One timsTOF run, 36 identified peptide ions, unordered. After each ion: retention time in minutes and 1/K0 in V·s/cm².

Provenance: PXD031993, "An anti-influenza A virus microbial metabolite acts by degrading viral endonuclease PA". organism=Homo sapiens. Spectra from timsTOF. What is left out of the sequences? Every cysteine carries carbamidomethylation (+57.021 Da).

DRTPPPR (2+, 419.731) RT 6.3 min; 1/K0 = 0.804
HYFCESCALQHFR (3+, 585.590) RT 30.1 min; 1/K0 = 0.893
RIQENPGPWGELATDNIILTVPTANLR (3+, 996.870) RT 79.9 min; 1/K0 = 1.058
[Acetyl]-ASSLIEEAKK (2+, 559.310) RT 44.1 min; 1/K0 = 0.925
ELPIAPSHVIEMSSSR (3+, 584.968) RT 48.0 min; 1/K0 = 0.830
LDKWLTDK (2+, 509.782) RT 21.6 min; 1/K0 = 0.851
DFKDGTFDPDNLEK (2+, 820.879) RT 41.6 min; 1/K0 = 1.077
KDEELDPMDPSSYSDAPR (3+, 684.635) RT 39.2 min; 1/K0 = 0.917
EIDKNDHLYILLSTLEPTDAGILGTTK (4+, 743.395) RT 80.2 min; 1/K0 = 0.870
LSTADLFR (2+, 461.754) RT 46.5 min; 1/K0 = 0.835
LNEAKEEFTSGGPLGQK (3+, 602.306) RT 26.9 min; 1/K0 = 0.828
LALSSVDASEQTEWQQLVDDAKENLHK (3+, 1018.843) RT 72.7 min; 1/K0 = 1.134
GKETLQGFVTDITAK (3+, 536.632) RT 51.6 min; 1/K0 = 0.775
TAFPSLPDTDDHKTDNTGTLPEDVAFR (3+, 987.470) RT 56.0 min; 1/K0 = 1.059
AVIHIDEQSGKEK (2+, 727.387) RT 10.3 min; 1/K0 = 1.040
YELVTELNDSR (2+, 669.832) RT 40.9 min; 1/K0 = 0.987
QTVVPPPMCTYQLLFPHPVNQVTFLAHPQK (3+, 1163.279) RT 79.0 min; 1/K0 = 1.154
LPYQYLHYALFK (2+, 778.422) RT 62.9 min; 1/K0 = 1.072
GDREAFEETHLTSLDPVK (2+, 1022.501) RT 40.4 min; 1/K0 = 1.178
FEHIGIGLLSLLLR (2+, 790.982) RT 88.3 min; 1/K0 = 1.082
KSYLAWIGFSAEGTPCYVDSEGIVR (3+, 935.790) RT 74.9 min; 1/K0 = 1.015
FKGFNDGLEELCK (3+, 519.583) RT 43.8 min; 1/K0 = 0.780
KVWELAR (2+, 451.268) RT 21.1 min; 1/K0 = 0.812
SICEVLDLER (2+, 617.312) RT 52.0 min; 1/K0 = 0.935
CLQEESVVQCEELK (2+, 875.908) RT 34.1 min; 1/K0 = 1.097
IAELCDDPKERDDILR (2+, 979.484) RT 30.5 min; 1/K0 = 1.181
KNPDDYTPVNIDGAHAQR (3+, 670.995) RT 21.5 min; 1/K0 = 0.951
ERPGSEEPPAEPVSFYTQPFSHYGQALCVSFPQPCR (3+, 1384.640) RT 72.5 min; 1/K0 = 1.202
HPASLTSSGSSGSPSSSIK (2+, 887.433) RT 10.8 min; 1/K0 = 1.113
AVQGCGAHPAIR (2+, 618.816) RT 7.9 min; 1/K0 = 0.959
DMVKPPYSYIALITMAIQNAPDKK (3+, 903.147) RT 86.3 min; 1/K0 = 1.147
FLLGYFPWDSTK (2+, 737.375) RT 82.5 min; 1/K0 = 1.018
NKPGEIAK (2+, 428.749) RT 6.6 min; 1/K0 = 0.835
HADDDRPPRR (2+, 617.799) RT 2.3 min; 1/K0 = 0.900
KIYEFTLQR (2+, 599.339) RT 34.2 min; 1/K0 = 0.935
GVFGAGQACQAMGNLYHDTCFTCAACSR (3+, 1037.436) RT 60.1 min; 1/K0 = 1.062